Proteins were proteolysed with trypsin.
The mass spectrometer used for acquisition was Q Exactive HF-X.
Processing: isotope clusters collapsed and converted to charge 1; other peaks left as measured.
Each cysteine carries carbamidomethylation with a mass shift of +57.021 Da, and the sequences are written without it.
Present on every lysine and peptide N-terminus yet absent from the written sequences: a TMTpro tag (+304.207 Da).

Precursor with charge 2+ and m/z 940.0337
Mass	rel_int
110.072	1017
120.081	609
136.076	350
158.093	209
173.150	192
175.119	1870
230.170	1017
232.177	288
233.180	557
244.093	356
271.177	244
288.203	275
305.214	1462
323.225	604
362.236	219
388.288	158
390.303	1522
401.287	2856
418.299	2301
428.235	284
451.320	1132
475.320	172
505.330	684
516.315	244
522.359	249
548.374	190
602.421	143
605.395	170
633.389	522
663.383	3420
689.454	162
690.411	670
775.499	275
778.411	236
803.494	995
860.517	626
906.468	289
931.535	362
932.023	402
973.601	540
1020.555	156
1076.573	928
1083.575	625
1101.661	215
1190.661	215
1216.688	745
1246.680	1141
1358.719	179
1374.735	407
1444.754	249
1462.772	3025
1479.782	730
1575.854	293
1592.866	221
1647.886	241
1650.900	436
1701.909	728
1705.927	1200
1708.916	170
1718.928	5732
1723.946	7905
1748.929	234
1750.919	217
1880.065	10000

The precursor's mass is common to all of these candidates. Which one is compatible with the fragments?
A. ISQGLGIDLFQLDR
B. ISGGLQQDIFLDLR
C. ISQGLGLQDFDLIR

Candidate C. How many b and y ions match? 12 for A, 9 for B and 19 for C.

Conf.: confident, 99%
Marked peaks: imm(F) (120.08); y1-NH3+ (158.09); y1+ (175.12); y2-NH3+ (271.18); y2+ (288.20); whole tag (305.21); a1+ (390.30); y3+ (401.29); b1+ (418.30); b2+ (505.33); y4+ (516.32); a3+ (605.40); b3+ (633.39); y5+ (663.38); b4+ (690.41); a5+ (775.50); y6+ (778.41); b5+ (803.49); b6+ (860.52); y7+ (906.47); b7+ (973.60); y9+ (1076.57); b8+ (1101.66); b9+ (1216.69); y11+ (1246.68); y12+ (1374.74); y13-NH3+ (1444.75)